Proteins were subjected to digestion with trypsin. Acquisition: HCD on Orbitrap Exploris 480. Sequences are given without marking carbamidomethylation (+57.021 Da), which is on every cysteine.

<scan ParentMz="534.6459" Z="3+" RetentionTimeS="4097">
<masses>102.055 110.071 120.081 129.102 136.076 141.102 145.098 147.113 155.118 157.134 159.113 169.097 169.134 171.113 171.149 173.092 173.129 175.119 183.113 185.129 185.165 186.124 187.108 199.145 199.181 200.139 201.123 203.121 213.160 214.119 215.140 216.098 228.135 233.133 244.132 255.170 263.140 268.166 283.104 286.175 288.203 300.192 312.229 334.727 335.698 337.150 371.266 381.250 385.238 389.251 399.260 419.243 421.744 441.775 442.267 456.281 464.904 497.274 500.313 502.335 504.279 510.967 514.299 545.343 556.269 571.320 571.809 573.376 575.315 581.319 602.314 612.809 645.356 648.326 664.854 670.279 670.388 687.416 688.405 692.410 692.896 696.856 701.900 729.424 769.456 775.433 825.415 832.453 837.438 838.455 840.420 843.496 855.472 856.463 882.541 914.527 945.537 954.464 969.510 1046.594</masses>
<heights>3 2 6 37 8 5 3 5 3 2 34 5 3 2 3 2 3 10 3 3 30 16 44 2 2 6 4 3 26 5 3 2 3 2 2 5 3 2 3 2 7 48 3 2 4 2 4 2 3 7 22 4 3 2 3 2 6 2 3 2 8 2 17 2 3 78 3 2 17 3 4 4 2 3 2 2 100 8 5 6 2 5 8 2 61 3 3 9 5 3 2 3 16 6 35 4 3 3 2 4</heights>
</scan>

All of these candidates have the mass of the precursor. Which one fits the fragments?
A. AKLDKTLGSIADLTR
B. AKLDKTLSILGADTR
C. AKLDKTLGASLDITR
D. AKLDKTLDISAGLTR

Result: A, AKLDKTLGSIADLTR.

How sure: very high
Peak labels:
y6-H2O 670.39
y5 575.32
y3-H2O(2+) 186.12
y1 175.12
y8 832.45
y4 504.28
y13(2+) 701.90
y3 389.25
b2 200.14
y6 688.41
y10 1046.59
y6-H2O(2+) 335.70
b9 914.53
y9 945.54
y7 775.43
b2-NH3 183.11
y12(2+) 645.36
y13-H2O(2+) 692.90
y4-NH3(2+) 244.13
y14(3+) 510.97
Probable second peptide in the scan: SVIVVGPELR (2+), giving b2 187.11, y2 288.20, b3 300.19, b4 399.26, y4 514.30, y5 571.32, y7 769.46, y8 882.54